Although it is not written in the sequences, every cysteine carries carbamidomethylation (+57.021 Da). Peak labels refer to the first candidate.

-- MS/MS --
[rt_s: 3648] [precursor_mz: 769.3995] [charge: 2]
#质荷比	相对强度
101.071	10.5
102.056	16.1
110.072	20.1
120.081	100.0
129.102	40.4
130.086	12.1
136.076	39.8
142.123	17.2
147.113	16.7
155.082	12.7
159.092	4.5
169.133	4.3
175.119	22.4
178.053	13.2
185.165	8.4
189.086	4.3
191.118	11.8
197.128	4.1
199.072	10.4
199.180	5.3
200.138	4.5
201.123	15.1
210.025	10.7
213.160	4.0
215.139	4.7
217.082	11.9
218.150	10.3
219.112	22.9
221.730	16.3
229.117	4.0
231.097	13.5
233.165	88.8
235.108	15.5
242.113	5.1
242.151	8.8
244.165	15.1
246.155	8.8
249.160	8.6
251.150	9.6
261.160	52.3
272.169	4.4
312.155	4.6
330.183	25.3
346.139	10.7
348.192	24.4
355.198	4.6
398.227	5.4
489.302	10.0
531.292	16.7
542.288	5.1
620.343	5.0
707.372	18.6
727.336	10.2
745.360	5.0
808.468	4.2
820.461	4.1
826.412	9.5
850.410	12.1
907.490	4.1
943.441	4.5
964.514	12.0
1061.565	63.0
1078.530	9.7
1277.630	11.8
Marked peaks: y1 (147.11); y2 (218.15); y5 (489.30); y6 (620.34); y7 (707.37); y8 (820.46); y9 (907.49); y10 (964.51); y11 (1061.57); y11++ (531.29); y13 (1277.63); b2 (261.16); b3 (348.19); y1-H2O (129.10); y1-NH3 (130.09); y2-H2O (200.14); y2-NH3 (201.12); b3-H2O (330.18); a2 (233.17); internal-PG (155.08); internal-SE-CO (189.09); internal-SE-H2O (199.07); internal-SE (217.08); internal-FS (235.11); internal-PGS (242.11); internal-PGSL (355.20); Imm-E (102.06); Imm-F (120.08)
Call: IFSEPGSLSMATVAK
Confidence: 0.99
PTMs: none
Chemical formula: C68H112N16O22S
Error: -0.9 ppm
Bonds covered: 11 of 14
Species: Homo sapiens
Residues whose order the peaks leave open: I1-F2, A11-V13

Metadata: Source species: Homo sapiens. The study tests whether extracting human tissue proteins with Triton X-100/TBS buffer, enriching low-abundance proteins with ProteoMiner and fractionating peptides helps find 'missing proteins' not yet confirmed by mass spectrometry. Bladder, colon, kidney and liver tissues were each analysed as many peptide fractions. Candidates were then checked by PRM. Conditions of this sample: material: colon tissue; method: LC-MS/MS, Q Exactive HF. Enzyme used for proteolysis: trypsin. Fragmented using HCD.